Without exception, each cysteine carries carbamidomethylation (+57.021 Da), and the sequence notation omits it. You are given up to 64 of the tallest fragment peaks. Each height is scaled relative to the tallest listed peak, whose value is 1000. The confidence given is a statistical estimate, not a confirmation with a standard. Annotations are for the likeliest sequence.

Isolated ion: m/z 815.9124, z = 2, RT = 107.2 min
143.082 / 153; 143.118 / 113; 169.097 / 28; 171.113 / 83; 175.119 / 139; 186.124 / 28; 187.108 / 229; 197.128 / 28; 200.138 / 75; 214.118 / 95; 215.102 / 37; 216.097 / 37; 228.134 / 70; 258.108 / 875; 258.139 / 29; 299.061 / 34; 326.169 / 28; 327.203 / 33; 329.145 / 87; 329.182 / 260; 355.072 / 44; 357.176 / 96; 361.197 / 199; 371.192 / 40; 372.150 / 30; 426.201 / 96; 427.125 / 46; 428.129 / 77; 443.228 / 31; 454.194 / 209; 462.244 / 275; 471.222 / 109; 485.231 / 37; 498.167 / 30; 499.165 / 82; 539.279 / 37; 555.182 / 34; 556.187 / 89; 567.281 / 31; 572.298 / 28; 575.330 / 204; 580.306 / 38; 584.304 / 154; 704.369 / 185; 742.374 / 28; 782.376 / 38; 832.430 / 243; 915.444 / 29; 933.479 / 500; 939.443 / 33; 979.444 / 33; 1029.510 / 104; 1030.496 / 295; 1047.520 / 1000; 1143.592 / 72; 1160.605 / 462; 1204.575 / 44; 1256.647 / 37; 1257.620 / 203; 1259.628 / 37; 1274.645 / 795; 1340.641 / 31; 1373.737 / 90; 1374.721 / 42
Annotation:
| m/z | ion |
|---|---|
| 175.12 | y1 +R |
| 361.20 | y2 +W |
| 462.24 | y3 +T |
| 575.33 | y4 +L |
| 704.37 | y5 +E |
| 832.43 | y6 +Q |
| 933.48 | y7 +T |
| 1047.52 | y8 +N |
| 1160.61 | y9 +L |
| 1274.65 | y10 +N |
| 143.08 | b2 +AA |
| 258.11 | b3 +D |
| 357.18 | b4 +V |
| 471.22 | b5 +N |
| 584.30 | b6 +L |
| 1029.51 | y8-H2O |
| 1030.50 | y8-NH3 |
| 572.30 | y9-NH3(2+) |
| 1256.65 | y10-H2O |
| 1257.62 | y10-NH3 |
| 454.19 | b5-NH3 |
| 567.28 | b6-NH3 |
| 329.18 | a4 |
| 186.12 | int. VN-CO |
| 187.11 | int. DV-CO |
| 200.14 | int. NL-CO |
| 214.12 | int. VN |
| 215.10 | int. DV |
| 216.10 | int. NT |
| 228.13 | int. NL |
| 327.20 | int. VNL |
| 329.15 | int. DVN |
| 371.19 | int. QEL |
Proposed peptide: AADVNLNTQELTWR
Est. probability: 0.99
Monoisotopic mass: 1629.8111 Da
Error: -0.5 ppm
Cleavages seen: 12 of 13
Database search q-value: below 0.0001
Protein match: Uncharacterized protein (B9G79_11535, A0A1Z3N9L0)
Neutral mass: 1629.810 Da

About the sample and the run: The sample: organism: Bdellovibrio bacteriovorus; material: cells; extract: whole cell extract; method: Q Exactive, HCD, 120 min gradient. Enzyme: trypsin. Fragmentation method: HCD.